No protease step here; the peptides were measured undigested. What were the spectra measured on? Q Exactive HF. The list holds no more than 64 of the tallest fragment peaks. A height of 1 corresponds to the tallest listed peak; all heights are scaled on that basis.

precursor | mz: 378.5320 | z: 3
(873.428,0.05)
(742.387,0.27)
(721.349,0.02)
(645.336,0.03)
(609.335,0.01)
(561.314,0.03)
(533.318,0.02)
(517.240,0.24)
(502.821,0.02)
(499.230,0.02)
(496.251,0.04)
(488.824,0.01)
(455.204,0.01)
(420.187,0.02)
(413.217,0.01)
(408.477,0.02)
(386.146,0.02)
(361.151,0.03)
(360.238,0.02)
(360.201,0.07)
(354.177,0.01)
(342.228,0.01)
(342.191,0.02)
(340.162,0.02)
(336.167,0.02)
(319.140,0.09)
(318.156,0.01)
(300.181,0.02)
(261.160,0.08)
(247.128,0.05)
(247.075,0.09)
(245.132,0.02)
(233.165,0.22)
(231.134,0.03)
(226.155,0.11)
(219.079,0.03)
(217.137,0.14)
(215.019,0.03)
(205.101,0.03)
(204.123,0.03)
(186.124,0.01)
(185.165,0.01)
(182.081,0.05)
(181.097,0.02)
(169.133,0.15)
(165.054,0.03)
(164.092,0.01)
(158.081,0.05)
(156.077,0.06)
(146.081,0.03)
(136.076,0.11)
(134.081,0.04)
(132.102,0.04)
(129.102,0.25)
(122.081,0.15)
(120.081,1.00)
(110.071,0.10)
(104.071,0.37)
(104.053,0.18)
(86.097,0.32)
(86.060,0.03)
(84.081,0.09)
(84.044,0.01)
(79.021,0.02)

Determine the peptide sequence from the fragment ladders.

The precursor m/z of 378.5320 at charge 3+ translates to a neutral mass of 1132.574 Da.

y ladder, read from the C-terminal end, beginning with water plus a proton (19.018):
y1 182.081: +163.063 = Y
y2 319.140: +137.059 = H
y3 420.187: +101.047 = T
y4 517.240: +97.053 = P
y5 645.336: +128.096 = K
y6 742.387: +97.051 = P
y7 873.428: +131.041 = M
Subtracting the last y ion from MH+: 260.15 = possibly F + L/I (order not shown)

So far the sequence reads [gap 260.15]MPKPTHY, with masses in place of the unread parts.

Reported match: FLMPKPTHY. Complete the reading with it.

260.15 = FL (calculated 260.152)
Calculated mass 1132.574 Da; observed 1132.574 Da.

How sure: 0.99
Fragment annotation: 84.081 Imm-K-NH3; 86.097 Imm-L/I; 104.053 Imm-M; 110.071 Imm-H; 120.081 Imm-F; 136.076 Imm-Y; 182.081 y1; 217.137 LM-CO internal; 226.155 PK internal; 233.165 a2; 245.132 LM internal; 261.160 b2; 318.156 PTH-H2O internal; 319.140 y2; 336.167 PTH internal; 420.187 y3; 499.230 y4-H2O; 517.240 y4; 561.314 PKPTH internal; 645.336 y5; 742.387 y6; 873.428 y7